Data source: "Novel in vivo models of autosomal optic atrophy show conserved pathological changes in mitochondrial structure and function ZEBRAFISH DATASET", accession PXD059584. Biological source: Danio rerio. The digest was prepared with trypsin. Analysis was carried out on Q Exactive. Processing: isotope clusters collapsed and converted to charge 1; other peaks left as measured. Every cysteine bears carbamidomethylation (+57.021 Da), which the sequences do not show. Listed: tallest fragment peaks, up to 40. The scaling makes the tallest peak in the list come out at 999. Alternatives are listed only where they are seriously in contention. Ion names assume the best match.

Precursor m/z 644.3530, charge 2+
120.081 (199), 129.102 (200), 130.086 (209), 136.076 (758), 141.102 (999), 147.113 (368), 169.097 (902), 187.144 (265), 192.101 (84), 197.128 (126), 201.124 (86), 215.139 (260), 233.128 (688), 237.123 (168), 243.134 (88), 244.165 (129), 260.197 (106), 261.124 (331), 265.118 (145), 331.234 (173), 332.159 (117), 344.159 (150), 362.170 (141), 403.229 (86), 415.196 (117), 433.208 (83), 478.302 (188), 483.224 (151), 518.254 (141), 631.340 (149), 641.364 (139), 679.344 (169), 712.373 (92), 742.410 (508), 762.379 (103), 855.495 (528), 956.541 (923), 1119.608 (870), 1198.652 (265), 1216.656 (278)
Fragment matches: y1 +K at 147.11, y2 +I at 260.20, y3 +A at 331.23, y4 +F at 478.30, y5 +Y at 641.36, y6 +T at 742.41, y7 +L at 855.50, y8 +T at 956.54, y9 +Y at 1119.61, y10 +P at 1216.66, b2 +AP at 169.10, b3 +Y at 332.16, b4 +T at 433.21, y1-H2O at 129.10, y1-NH3 at 130.09, y10-H2O at 1198.65, b4-H2O at 415.20, a2 at 141.10, internal TL-CO at 187.14, internal TL-H2O at 197.13, internal TL at 215.14, internal PY-CO at 233.13, internal YT-CO at 237.12, internal PY at 261.12, internal YT at 265.12, internal PYT-H2O at 344.16, internal PYT at 362.17, internal TYFA at 483.22, imm. F at 120.08, imm. Y at 136.08
Hits:
* APYTLTYFAIK [99%]
Modifications: none
Formula: C64H94N12O16
Precursor mass error: +0.3 ppm
Matched intensity: 90%
Bonds covered: 10 of 10
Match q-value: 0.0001
Protein's organism: Danio rerio